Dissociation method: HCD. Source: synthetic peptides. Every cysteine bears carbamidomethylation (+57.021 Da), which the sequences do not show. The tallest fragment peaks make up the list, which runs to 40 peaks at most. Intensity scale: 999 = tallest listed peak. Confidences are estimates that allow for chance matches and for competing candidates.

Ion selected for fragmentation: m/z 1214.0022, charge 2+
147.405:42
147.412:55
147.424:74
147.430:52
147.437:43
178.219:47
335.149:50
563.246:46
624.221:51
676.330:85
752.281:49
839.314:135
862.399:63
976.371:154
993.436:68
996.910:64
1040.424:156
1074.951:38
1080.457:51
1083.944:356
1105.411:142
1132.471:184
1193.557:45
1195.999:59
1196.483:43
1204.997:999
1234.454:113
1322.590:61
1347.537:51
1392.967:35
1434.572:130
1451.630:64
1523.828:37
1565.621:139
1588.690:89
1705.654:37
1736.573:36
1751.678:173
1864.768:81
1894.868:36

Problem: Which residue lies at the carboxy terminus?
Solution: R, that is, arginine.

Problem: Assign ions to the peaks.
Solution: y2 +CR 335.149; y4 +CE 624.221; y5 +Q 752.281; y6 +S 839.314; y7 +H 976.371; y8 +E 1105.411; y9 +E 1234.454; y10 +L 1347.537; y11 +S 1434.572; y12 +M 1565.621; y14 +GE 1751.678; y15 +L 1864.768; y16^2+ +Q 996.910; y17^2+ +S 1040.424; y18^2+ +S 1083.944; y19^2+ +P 1132.471; b5 563.246; b6 +L 676.330; b8 +GE 862.399; b9 +M 993.436; b10 +S 1080.457; b11 +L 1193.557; b12 +E 1322.590; b13 +E 1451.630; b14 +H 1588.690; y18-18^2+ 1074.951; parent-18^2+ 1204.997

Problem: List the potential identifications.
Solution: YPSSQLGEMSLEEHSQCECR
Estimated probability: 0.99
Other candidates: none in contention

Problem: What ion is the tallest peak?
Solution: Ion parent-18^2+ is the peak at m/z 1204.997: the whole peptide after loss of water.

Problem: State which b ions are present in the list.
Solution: b5, b6, b8, b9, b10, b11, b12, b13 and b14.